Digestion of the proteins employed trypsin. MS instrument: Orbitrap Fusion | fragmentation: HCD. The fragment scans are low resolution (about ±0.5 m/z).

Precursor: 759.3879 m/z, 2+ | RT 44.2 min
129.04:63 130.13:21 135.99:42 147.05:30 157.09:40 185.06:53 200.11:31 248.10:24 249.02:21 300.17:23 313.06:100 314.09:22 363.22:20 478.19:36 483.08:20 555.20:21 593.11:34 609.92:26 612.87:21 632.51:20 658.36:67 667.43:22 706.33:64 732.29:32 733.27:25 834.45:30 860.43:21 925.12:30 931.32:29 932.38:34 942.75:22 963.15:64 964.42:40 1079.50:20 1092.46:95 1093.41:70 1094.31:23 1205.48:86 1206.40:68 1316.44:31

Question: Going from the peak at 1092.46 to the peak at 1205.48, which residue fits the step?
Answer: Between the peaks lies a gap of 113.02, matching leucine or isoleucine (L/I), for which the residue mass is 113.08.

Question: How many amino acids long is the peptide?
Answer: 13 residues in total.

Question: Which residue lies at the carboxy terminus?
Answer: Lysine, i.e. K.

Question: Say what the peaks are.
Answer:
m/z 129.04: y1-H2O
m/z 147.05: y1
m/z 157.09: a2
m/z 185.06: b2
m/z 248.10: y2
m/z 313.06: b3
m/z 478.19: y4
m/z 555.20: b5
m/z 593.11: y5
m/z 667.43: y11²⁺ or b6-NH3
m/z 706.33: y6
m/z 834.45: y7
m/z 963.15: y8
m/z 1092.46: y9
m/z 1093.41: y9 isotope
m/z 1205.48: y10
m/z 1206.40: y10 isotope

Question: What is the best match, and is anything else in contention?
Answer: IAQLEEQLDTETK
How sure: 99%

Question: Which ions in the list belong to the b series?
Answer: b2, b3 and b5.

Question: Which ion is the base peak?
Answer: The annotation at m/z 313.06 is b3, which stands for the first 3 residues (IAQ), charge 1+.